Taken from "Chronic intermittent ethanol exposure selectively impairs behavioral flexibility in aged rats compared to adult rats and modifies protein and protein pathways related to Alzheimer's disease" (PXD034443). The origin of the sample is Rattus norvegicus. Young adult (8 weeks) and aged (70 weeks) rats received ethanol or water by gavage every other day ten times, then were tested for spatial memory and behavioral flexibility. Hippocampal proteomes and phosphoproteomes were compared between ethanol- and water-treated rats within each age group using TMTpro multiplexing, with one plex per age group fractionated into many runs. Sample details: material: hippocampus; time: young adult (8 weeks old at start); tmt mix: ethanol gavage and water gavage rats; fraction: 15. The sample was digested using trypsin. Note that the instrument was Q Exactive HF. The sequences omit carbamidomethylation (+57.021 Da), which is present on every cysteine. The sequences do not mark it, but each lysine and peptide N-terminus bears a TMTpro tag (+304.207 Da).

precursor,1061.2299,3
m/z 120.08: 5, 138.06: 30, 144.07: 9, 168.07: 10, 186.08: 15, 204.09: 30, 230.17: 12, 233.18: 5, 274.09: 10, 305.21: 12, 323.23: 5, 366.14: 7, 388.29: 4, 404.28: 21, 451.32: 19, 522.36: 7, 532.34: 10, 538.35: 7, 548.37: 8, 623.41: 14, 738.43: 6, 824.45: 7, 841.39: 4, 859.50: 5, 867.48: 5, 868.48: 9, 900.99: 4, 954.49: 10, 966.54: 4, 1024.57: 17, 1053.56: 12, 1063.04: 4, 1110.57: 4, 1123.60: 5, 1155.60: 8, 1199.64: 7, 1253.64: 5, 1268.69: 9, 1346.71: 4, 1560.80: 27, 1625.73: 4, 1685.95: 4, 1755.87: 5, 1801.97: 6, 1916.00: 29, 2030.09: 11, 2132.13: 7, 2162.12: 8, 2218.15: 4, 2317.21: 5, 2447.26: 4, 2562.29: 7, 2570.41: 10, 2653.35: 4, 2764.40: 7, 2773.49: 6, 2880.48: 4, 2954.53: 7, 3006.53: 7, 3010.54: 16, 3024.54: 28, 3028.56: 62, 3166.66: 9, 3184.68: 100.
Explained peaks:
* 305.21 = whole tag
* 404.28 = b1
* 451.32 = y1
* 522.36 = y2
* 532.34 = b2
* 623.41 = y3
* 738.43 = y4
* 824.45 = b4
* 867.48 = y5
* 966.54 = y6
* 1123.60 = b7
Proposed peptide: VQYEEVAEKDDLMGVEDTAK
Confidence: 0.90
Chemical formula: C120[13C]21H228N26[15N]6O47S
Theoretical neutral mass: 3180.6682 Da
Share of listed intensity explained: 15%
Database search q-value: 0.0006
Source protein: Vacuolar protein sorting-associated protein 52 homolog (Vps52, O55166)
Protein positions: 310-329
Taxon: Rattus norvegicus
Order taken from the database: Y3-E4, E5-A7, E8-G14